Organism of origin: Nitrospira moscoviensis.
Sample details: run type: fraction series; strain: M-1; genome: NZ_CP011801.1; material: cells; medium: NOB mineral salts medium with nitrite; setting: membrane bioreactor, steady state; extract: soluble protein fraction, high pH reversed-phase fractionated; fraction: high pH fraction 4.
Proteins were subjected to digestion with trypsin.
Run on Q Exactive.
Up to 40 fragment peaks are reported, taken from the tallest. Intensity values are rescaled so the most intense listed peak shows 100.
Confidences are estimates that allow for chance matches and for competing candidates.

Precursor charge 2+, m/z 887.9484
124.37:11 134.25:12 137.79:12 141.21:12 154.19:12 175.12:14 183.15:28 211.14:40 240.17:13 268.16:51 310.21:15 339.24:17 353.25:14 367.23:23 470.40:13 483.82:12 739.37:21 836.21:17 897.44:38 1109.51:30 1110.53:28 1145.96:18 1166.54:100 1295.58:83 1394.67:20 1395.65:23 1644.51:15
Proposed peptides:
  IGPLVEGPDSAATAAYSR | 90%
PTMs: none
Chemical formula: C77H123N21O27
Monoisotopic mass: 1773.8897 Da
Precursor mass error: -4.2 ppm
Intensity explained: 67%
Bonds covered: 8 of 17
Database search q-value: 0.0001
Protein: Uncharacterized protein (NITMOv2_0005, A0A0K2G6I1)
Protein positions: 161-178
Taxon: Nitrospira moscoviensis
Order not fixed by the main ion series: I1-P3, P8-D9, S10-A11, A12-S17
Labelled peaks:
m/z 175.12: y1
m/z 183.15: internal-PL-CO
m/z 211.14: internal-PL
m/z 240.17: a3
m/z 268.16: b3
m/z 367.23: internal-GPLV
m/z 739.37: y7
m/z 897.44: y9
m/z 1109.51: y11
m/z 1166.54: y12
m/z 1295.58: y13
m/z 1394.67: y14